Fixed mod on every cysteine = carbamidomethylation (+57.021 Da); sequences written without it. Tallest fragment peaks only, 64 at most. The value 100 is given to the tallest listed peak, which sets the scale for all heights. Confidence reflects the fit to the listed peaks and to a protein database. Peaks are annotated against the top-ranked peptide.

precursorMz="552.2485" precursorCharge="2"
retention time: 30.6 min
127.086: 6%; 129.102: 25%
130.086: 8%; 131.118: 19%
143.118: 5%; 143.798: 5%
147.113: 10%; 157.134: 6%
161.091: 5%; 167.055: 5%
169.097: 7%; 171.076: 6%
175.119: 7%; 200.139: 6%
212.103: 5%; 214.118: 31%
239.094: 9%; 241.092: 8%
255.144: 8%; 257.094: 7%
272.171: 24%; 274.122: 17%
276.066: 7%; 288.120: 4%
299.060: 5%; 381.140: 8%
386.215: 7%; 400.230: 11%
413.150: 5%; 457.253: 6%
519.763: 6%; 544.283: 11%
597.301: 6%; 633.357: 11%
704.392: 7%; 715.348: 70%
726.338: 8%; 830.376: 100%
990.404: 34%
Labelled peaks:
| m/z | ion |
|---|---|
| 175.119 | y1 |
| 272.171 | y2 |
| 386.215 | y3 |
| 457.253 | y4 |
| 544.283 | y5 |
| 715.348 | y7 |
| 830.376 | y8 |
| 990.404 | y9 |
| 274.122 | b2 |
| 255.144 | y2-NH3 |
| 212.103 | NP internal |
| 276.066 | CD internal |
Plausible peptides: {"ICDGNSANPR": "99%"}
Formula: C42H70N16O17S; Mass error: -0.1 ppm; Intensity explained: 55%; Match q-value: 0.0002; Taxon: Homo sapiens

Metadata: Source organism: Homo sapiens. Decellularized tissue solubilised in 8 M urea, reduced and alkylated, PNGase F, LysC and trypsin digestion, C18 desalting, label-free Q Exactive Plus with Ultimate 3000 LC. The digestion used trypsin.